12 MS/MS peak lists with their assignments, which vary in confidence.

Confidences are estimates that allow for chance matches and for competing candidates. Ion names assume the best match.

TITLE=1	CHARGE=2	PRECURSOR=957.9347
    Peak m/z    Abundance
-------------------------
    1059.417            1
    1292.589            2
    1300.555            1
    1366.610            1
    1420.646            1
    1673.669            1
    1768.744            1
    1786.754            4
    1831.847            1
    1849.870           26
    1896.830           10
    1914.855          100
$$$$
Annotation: y8 = 1059.417 | y10 = 1300.555 | y13 = 1673.669 | y14 = 1786.754 | b11 = 1366.610 | b14 = 1768.744 | p = 1914.855
First choice: KLEEDQIIMEDQNC[+57.0215]K with a sodium ion in place of a proton (+21.982 Da); the site is not settled [uncertain]

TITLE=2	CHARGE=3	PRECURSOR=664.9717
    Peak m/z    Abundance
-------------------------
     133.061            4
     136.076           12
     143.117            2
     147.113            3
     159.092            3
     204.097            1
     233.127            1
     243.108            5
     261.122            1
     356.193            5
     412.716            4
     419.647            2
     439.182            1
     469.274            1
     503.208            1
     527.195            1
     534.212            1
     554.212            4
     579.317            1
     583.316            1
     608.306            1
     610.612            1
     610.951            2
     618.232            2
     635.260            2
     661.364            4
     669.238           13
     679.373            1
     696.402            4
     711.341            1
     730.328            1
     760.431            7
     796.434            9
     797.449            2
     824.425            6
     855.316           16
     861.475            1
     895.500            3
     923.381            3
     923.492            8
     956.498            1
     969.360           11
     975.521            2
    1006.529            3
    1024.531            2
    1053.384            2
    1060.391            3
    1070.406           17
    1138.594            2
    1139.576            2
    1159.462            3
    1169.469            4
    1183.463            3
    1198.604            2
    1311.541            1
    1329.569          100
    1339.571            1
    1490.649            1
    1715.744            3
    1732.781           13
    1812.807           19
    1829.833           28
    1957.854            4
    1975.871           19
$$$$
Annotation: y1 = 147.113 | y3 = 439.182 | y4 = 554.212 | y5 = 669.238 | y6 = 855.316 | y7 = 969.360 | y8 = 1070.406 | y12 = 1490.649 | y14 = 1732.781 | y15 = 1829.833 | y15+++ = 610.612 | b2 = 261.122 | b8 = 923.492 | b10 = 1138.594 | y6-NH3++ = 419.647 | y8-NH3 = 1053.384 | y8-NH3++ = 527.195 | y14-NH3 = 1715.744 | y15-NH3 = 1812.807 | b3-H2O = 356.193 | b9-H2O = 1006.529 | b12-H2O++ = 711.341 | a2 = 233.127 | a8 = 895.500 | Imm-Y = 136.076 | Imm-W = 159.092 | y15+++ isotope = 610.951
First choice: YPIEHGIITNWDDM[+31.9898]EK [probable]
Calculated mass: 1991.8935 Da
Share of listed intensity explained: 46%
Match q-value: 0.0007

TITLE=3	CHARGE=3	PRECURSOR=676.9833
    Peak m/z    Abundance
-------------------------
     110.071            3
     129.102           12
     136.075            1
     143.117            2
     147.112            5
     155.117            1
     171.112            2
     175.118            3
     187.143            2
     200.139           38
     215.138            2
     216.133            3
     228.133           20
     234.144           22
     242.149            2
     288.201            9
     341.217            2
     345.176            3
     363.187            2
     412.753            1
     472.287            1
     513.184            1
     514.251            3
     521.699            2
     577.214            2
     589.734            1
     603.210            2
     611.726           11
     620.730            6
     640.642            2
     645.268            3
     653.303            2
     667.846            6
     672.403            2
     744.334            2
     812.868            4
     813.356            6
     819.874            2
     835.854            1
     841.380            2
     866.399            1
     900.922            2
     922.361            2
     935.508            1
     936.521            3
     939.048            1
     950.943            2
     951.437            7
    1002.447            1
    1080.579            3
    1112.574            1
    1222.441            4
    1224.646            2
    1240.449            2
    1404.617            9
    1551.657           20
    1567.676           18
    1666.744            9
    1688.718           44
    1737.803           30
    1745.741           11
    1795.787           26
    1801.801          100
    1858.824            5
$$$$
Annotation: y1 = 147.112 | y2 = 234.144 | y3 = 363.187 | y8 = 1002.447 | y12 = 1551.657 | y13 = 1688.718 | y14 = 1801.801 | y15++ = 950.943 | b2 = 228.133 | b3 = 341.217 | b8++ = 514.251 | b11 = 1404.617 | b12 = 1567.676 | b13 = 1666.744 | b14 = 1795.787 | y1-H2O = 129.102 | y2-H2O = 216.133 | y3-H2O = 345.176 | y13-H2O++ = 835.854 | y14-CH4SO = 1737.803 | a2 = 200.139 | Imm-H = 110.071 | Imm-Y = 136.075
First choice: [+57.0215]-AVIHYRDDETM[+15.9949]YVESK [probable]
Calculated mass: 2027.9259 Da
Share of listed intensity explained: 75%
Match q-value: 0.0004

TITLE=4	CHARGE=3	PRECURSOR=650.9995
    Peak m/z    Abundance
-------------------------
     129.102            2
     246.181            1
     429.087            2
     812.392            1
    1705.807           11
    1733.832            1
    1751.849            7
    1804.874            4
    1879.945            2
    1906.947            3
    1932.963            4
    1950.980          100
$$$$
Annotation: y2 = 246.181 | y14++ = 812.392 | y15 = 1751.849 | y16 = 1879.945 | b15 = 1705.807 | b16 = 1804.874 | y1-H2O = 129.102 | y15-H2O = 1733.832 | p = 1950.980
First choice: AKQTLENERGELANEVK plus a sodium ion in place of a proton (+21.982 Da), site not determined [uncertain]

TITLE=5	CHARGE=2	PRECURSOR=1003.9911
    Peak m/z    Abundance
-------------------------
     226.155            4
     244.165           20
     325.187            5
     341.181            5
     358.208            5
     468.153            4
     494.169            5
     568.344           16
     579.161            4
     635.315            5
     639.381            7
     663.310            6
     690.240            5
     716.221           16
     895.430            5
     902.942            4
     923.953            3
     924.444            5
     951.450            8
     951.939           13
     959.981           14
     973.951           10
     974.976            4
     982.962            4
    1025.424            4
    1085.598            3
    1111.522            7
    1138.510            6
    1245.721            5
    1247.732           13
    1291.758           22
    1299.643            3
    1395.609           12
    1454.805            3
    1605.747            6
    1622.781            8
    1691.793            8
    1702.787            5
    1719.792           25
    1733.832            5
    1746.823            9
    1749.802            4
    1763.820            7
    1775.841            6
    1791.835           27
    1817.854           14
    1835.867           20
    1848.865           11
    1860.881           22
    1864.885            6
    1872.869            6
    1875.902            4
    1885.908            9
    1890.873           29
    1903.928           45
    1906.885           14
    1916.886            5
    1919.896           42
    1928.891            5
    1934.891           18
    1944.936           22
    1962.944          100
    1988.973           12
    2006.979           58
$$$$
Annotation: y2 = 244.165 | y3 = 358.208 | y5 = 568.344 | y6 = 639.381 | y12 = 1291.758 | b5 = 579.161 | b6 = 716.221 | b9 = 1025.424 | b10 = 1138.510 | b16 = 1763.820 | b17 = 1860.881 | y2-H2O = 226.155 | y3-NH3 = 341.181 | y17-NH3 = 1890.873 | p = 2006.979 | int PLN = 325.187
First choice: VAPEEHPVLLTEAPLNPK with an iron(III) ion in place of three protons (+52.911 Da) (unlocalised) [probable]

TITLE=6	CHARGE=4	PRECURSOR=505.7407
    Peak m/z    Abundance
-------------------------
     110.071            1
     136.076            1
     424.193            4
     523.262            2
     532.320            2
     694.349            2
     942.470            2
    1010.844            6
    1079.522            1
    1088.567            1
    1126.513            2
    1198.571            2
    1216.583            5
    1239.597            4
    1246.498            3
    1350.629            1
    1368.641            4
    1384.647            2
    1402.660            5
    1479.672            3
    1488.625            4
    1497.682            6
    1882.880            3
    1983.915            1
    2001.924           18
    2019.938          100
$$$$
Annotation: y4 = 532.320 | y9 = 1088.567 | y11 = 1368.641 | y12 = 1497.682 | y16 = 1882.880 | b4 = 424.193 | b5 = 523.262 | b11 = 1246.498 | b13 = 1488.625 | y11-H2O = 1350.629 | y12-H2O = 1479.672 | p = 2019.938 | Imm-H = 110.071
First choice: HSQAVEELADQLEQTKR, carrying a calcium ion in place of two protons (+37.947 Da) at an undetermined site [uncertain]

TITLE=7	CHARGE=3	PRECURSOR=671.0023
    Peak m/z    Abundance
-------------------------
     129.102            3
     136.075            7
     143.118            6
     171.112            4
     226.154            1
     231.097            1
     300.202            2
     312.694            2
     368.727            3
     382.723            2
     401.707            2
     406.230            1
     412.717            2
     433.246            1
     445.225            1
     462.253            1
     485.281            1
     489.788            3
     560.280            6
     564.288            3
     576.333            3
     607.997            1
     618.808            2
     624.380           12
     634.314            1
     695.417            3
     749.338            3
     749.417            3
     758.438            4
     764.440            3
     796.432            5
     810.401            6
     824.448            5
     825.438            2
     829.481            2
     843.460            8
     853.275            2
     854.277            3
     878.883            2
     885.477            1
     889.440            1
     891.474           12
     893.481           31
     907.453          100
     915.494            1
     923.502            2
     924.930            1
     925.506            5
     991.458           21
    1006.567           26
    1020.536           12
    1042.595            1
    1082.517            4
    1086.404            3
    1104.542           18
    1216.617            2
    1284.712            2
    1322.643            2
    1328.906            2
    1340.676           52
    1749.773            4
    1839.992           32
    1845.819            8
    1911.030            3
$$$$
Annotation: y4 = 406.230 | y6 = 576.333 | y8 = 810.401 | y9 = 907.453 | y10 = 1020.536 | b4 = 485.281 | b6 = 749.338 | b8 = 991.458 | b9 = 1104.542 | y1-H2O = 129.102 | y9-CH4SO = 843.460 | y9-H2O = 889.440 | y9-H2O++ = 445.225 | b7-H3PO4 = 764.440 | b7-H3PO4++ = 382.723 | b8-H3PO4 = 893.481 | b9-H3PO4 = 1006.567 | int AV-CO = 143.118 | int AV = 171.112
First choice: LSRQPS[+79.9663]IELPSM[+15.9949]AVASTK [probable]
Calculated mass: 2009.9857 Da
Share of listed intensity explained: 53%

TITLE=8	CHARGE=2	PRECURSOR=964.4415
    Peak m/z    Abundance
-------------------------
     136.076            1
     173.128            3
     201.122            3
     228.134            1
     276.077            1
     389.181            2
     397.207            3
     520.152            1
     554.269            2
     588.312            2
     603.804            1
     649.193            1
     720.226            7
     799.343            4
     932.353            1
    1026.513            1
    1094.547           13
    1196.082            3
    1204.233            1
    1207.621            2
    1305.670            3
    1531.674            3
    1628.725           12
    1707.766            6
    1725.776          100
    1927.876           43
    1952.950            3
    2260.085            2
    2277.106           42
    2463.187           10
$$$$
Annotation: y14 = 1628.725 | y15 = 1725.776 | b4 = 397.207 | b14 = 1531.674 | y15-H2O = 1707.766 | p = 1927.876 | Imm-Y = 136.076
First choice: TTPPMLDSDGSFFLYSK + a sodium ion in place of a proton (+21.982 Da) (site open) [uncertain]

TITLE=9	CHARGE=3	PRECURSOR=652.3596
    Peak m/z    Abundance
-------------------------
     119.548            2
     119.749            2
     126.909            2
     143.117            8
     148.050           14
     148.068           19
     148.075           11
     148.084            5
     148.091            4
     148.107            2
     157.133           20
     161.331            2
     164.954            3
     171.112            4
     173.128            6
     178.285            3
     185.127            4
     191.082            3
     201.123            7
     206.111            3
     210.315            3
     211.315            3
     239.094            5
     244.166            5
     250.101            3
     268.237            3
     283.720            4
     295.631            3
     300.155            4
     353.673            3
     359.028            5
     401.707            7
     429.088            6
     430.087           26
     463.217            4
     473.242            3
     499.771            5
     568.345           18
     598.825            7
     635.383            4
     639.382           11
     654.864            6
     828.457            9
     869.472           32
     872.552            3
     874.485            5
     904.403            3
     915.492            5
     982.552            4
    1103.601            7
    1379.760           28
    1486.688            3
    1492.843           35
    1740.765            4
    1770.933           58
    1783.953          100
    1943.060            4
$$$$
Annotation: y2 = 244.166 | y5 = 568.345 | y6 = 639.382 | y8 = 869.472 | y9 = 982.552 | y16 = 1783.953 | b2 = 171.112 | a2 = 143.117
First choice: VAPEEHPVLLTEAPLNPK picked at isotope +1 [outside chance]; else ALDYLAIGVHE[+14.0157]LAAISER [outside chance]; else ALDYLAIGVHELAAISE[+14.0157]R [outside chance]

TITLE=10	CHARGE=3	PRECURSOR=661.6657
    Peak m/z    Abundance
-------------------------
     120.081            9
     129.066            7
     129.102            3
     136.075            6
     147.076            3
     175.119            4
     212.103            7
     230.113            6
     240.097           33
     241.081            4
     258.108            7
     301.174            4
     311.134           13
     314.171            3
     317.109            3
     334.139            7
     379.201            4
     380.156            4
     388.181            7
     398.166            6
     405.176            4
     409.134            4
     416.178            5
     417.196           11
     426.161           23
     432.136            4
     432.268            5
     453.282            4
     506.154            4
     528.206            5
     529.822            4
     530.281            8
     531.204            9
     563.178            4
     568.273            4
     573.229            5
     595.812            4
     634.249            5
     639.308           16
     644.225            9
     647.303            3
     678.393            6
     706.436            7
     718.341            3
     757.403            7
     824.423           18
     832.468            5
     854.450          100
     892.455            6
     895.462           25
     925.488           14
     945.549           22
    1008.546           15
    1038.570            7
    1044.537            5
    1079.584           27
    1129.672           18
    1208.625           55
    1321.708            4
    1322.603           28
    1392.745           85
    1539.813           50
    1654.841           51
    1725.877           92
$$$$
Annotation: y1 = 175.119 | y4 = 568.273 | y5 = 639.308 | y6 = 824.423 | y7 = 895.462 | y8 = 1008.546 | y9 = 1079.584 | y10 = 1208.625 | y11 = 1321.708 | y12 = 1392.745 | y13 = 1539.813 | y14 = 1654.841 | y15 = 1725.877 | b2 = 258.108 | y10-H2O++ = 595.812 | b2-H2O = 240.097 | b2-NH3 = 241.081 | b3-H2O = 311.134 | b4-H2O = 426.161 | b5-H2O = 573.229 | a2 = 230.113 | int AIE = 314.171 | int ADF = 334.139 | int ADFA = 405.176 | Imm-F = 120.081 | Imm-Y = 136.075
First choice: EQADFAIEALAK[+57.0215]ATYER [favoured]; else EQADFALEALAK[+57.0215]ATYER [outside chance]
These differ only by I and L, which have the same mass.

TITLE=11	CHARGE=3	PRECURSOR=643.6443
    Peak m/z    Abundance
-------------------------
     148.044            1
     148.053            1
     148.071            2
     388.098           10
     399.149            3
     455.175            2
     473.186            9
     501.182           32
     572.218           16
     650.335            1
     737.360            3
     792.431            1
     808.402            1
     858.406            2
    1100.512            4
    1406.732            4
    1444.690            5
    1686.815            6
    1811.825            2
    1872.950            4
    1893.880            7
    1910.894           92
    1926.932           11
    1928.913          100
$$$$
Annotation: y6 = 792.431 | y11 = 1406.732 | y13 = 1686.815 | p = 1928.913
First choice: QNLEPLFEQYINNLR and a calcium ion in place of two protons (+37.947 Da), position not fixed by the fragments [outside chance]

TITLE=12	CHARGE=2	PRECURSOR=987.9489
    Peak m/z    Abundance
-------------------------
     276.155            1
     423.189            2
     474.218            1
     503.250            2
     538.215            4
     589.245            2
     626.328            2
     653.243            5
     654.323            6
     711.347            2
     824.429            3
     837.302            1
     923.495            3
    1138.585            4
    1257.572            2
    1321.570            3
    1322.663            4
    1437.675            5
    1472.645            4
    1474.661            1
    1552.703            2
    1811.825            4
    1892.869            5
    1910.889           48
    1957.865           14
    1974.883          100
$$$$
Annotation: -
First choice: no confident match

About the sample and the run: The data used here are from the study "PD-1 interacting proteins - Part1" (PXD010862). Sample species: Mus musculus. Digested with trypsin. The instrument in this experiment was Orbitrap Fusion Lumos. Where isotope peaks gave a fragment's charge, it was converted to its singly charged m/z.